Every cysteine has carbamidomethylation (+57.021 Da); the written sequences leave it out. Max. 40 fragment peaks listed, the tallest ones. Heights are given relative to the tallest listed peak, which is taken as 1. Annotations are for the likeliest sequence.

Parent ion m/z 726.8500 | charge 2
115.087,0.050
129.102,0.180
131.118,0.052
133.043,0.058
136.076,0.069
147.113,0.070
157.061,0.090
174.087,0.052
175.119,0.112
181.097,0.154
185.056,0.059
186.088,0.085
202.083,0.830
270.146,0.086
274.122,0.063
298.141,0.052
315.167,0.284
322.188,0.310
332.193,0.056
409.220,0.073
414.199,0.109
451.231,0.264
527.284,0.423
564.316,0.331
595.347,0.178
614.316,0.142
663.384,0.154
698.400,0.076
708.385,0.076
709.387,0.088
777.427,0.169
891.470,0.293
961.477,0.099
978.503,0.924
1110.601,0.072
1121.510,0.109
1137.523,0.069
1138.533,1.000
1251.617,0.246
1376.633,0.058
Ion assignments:
133.043  Imm-C(cam)
174.087  a2
175.119  y1
185.056  b2-NH3
202.083  b2
274.122  internal-LC
298.141  b3-NH3
315.167  b3
322.188  y2
451.231  y3
564.316  y4
663.384  y5
777.427  y6
891.470  y7
961.477  y8-NH3
978.503  y8
1121.510  y9-NH3
1138.533  y9
1251.617  y10
Shortlist:
* SNLCSNNVIEFR (confident)
Calculated mass: 1451.6827 Da
Error: +1.9 ppm
Bonds covered: 10 of 11
Stretches of unproven order: S1-N2

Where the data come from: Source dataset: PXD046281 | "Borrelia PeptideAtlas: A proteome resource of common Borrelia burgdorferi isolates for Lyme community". Organism of origin: Borreliella burgdorferi.